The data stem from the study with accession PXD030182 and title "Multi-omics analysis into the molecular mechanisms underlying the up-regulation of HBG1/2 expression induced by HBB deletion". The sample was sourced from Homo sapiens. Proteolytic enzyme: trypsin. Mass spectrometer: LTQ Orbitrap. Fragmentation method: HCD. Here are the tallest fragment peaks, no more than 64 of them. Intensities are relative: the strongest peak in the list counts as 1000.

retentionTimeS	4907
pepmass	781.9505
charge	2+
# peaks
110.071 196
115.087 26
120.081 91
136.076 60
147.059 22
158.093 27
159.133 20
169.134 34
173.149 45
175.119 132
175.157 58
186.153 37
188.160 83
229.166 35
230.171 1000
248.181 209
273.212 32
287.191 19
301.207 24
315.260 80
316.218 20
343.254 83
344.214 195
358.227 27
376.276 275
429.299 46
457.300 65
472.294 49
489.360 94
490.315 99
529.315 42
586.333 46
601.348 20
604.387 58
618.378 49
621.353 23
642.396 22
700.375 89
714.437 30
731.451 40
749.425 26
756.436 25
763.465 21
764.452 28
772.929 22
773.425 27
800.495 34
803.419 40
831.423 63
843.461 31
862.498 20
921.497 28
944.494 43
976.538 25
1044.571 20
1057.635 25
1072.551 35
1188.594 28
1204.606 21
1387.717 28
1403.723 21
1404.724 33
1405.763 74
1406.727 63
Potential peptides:
* [TMT6plex]-IEGLGGSVMNK[TMT6plex] (prob. 98%)
Error: -2.5 ppm; Protein match: Protein phosphatase 1D (PPM1D, O15297); Location: 228-238; Taxon: Homo sapiens
What each peak is:
376.276,y1
490.315,y2
621.353,y3
921.497,y7
343.254,b1
472.294,b2
529.315,b3
642.396,b4
756.436,b6
843.461,b7
315.260,a1
772.929,parent-H2O++
773.425,parent-NH3++
230.171,cleaved tag
Probable co-eluting peptide: [TMT6plex]-NIENMLQNK[TMT6plex], charge 2, m/z 781.44; its peaks: b3 586.333, b4 700.375, y4 731.451, y5 862.498, b6 944.494, y6 976.538, b7 1072.551